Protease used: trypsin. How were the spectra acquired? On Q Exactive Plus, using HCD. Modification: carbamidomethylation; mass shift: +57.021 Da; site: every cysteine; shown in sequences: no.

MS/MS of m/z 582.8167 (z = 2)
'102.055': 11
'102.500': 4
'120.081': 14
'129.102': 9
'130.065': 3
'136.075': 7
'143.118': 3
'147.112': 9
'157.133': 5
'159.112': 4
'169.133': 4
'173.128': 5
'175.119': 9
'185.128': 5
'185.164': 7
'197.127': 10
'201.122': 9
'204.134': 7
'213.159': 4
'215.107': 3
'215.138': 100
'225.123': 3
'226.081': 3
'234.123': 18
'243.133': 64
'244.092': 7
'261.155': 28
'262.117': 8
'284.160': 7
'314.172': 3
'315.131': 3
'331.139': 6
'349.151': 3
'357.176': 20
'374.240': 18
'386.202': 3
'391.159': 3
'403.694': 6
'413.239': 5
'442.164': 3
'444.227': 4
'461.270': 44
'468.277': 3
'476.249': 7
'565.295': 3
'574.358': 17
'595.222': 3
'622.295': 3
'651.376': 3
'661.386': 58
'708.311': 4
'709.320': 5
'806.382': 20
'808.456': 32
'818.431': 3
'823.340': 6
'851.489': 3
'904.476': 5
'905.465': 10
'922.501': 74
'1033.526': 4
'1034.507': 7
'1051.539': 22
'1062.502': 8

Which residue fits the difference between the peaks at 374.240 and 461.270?
The residue matching the gap of 87.030 is serine (S), residue mass 87.032.

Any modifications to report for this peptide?
No, none to report.

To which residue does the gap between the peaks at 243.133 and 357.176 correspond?
For a gap of 114.043, the match is asparagine (N), with residue mass 114.043.

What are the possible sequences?
* LENFSISLGGK [confident]

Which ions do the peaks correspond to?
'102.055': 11 [Imm-E]
'102.500': 4 [unassigned]
'120.081': 14 [Imm-F]
'129.102': 9 [y1-H2O]
'130.065': 3 [unassigned]
'136.075': 7 [unassigned]
'143.118': 3 [unassigned]
'147.112': 9 [y1]
'157.133': 5 [unassigned]
'159.112': 4 [unassigned]
'169.133': 4 [unassigned]
'173.128': 5 [int. SI-CO]
'175.119': 9 [unassigned]
'185.128': 5 [unassigned]
'185.164': 7 [unassigned]
'197.127': 10 [unassigned]
'201.122': 9 [int. SI]
'204.134': 7 [y2]
'213.159': 4 [unassigned]
'215.107': 3 [unassigned]
'215.138': 100 [a2]
'225.123': 3 [b2-H2O]
'226.081': 3 [int. EN-H2O]
'234.123': 18 [int. NF-CO]
'243.133': 64 [b2]
'244.092': 7 [int. EN]
'261.155': 28 [y3]
'262.117': 8 [int. NF]
'284.160': 7 [unassigned]
'314.172': 3 [unassigned]
'315.131': 3 [unassigned]
'331.139': 6 [int. NFS-H2O]
'349.151': 3 [int. NFS]
'357.176': 20 [b3]
'374.240': 18 [y4]
'386.202': 3 [unassigned]
'391.159': 3 [int. ENF]
'403.694': 6 [unassigned]
'413.239': 5 [unassigned]
'442.164': 3 [unassigned]
'444.227': 4 [unassigned]
'461.270': 44 [y5]
'468.277': 3 [unassigned]
'476.249': 7 [unassigned]
'565.295': 3 [unassigned]
'574.358': 17 [y6]
'595.222': 3 [unassigned]
'622.295': 3 [unassigned]
'651.376': 3 [unassigned]
'661.386': 58 [y7]
'708.311': 4 [unassigned]
'709.320': 5 [unassigned]
'806.382': 20 [unassigned]
'808.456': 32 [y8]
'818.431': 3 [unassigned]
'823.340': 6 [unassigned]
'851.489': 3 [unassigned]
'904.476': 5 [b8]
'905.465': 10 [y9-NH3]
'922.501': 74 [y9]
'1033.526': 4 [y10-H2O]
'1034.507': 7 [y10-NH3]
'1051.539': 22 [y10]
'1062.502': 8 [unassigned]

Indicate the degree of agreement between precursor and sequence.
Theory gives m/z 582.8166; the error is then +0.2 ppm.

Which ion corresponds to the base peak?
The signal at m/z 215.138 is annotated a2: the first 2 residues (LE), charge 1+, minus CO.

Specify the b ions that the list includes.
b2, b3 and b8.

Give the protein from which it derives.
ABC transporter domain-containing protein (AXG93_4201s1400, A0A176WB83), residues 180 to 190.